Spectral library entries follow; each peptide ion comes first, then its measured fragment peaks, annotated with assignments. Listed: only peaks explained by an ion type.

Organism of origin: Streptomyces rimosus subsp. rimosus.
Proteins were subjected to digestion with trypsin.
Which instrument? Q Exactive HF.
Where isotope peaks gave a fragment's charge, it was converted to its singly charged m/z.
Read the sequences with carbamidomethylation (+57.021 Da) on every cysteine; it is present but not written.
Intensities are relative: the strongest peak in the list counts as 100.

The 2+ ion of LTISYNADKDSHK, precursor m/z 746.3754
{110.072, 9} imm. H|{129.103, 14} y1-H2O|{130.086, 7} y1-NH3|{136.076, 7} imm. Y|{147.113, 11} y1|
{173.129, 4} int IS-CO|{187.145, 43} a2|{197.129, 18} b2-H2O|{201.124, 11} int IS|{215.140, 44} b2|
{225.099, 7} int SH|{266.162, 6} y2-H2O|{284.172, 9} y2|{302.173, 9} int TIS|{310.214, 19} b3-H2O|
{315.167, 3} int ADK|{328.224, 2} b3|{353.192, 2} y3-H2O|{371.203, 15} y3|{397.245, 5} b4-H2O|
{415.256, 6} b4|{436.183, 3} int SYNA|{468.220, 4} y4-H2O|{486.233, 5} y4|{560.315, 2} b5-H2O|
{614.328, 18} y5|{630.304, 4} y11-H2O++|{630.796, 3} y11-NH3++|{729.361, 18} y6|{737.382, 5} precursor-H2O++|
{737.874, 5} precursor-NH3++|{800.390, 16} y7|{896.427, 5} y8-H2O|{897.408, 7} y8-NH3|{914.437, 31} y8|
{1060.480, 4} y9-NH3|{1077.502, 36} y9|{1146.512, 24} y10-H2O|{1164.531, 100} y10|{1260.605, 2} y11-NH3|
{1277.621, 46} y11|{1378.661, 14} y12
Probability correct: 99%